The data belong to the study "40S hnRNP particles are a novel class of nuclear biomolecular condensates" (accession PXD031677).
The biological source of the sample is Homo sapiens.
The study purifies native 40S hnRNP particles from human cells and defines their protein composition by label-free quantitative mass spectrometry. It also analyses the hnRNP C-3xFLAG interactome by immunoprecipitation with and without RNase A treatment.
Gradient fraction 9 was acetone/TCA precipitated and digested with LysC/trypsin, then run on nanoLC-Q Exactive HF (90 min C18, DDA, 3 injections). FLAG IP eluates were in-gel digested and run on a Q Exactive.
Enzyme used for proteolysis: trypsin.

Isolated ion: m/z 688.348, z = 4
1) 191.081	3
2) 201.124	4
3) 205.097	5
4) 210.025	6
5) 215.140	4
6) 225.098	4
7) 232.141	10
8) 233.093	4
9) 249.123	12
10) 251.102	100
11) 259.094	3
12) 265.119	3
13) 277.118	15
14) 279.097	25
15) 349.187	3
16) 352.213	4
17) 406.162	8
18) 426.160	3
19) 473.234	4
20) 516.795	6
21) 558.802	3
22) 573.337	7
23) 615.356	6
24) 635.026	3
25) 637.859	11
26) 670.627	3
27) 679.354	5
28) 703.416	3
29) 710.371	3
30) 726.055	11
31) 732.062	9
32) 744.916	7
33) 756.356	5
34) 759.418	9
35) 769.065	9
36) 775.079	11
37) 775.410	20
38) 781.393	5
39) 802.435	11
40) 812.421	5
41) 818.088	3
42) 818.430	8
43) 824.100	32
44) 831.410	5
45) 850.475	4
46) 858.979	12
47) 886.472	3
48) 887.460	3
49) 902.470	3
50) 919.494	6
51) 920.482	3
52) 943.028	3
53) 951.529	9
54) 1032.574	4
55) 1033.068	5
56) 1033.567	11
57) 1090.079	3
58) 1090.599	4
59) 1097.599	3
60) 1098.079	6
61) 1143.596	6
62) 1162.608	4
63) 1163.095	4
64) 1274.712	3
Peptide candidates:
1) QAFM(+15.99)FTEQYKWLEIKEGKLGC(+57.02)K: possible, 60%
2) other: possible, 40%
Measured neutral mass: 2749.363 Da
Marked peaks:
| m/z | ion |
|---|---|
| 516.795 | y9^2 |
| 637.859 | y11^2 |
| 902.470 | y8-NH3 |
| 919.494 | y8 |
| 1032.574 | y9 |
| 1143.596 | y10-H2O |
| 1274.712 | y11 |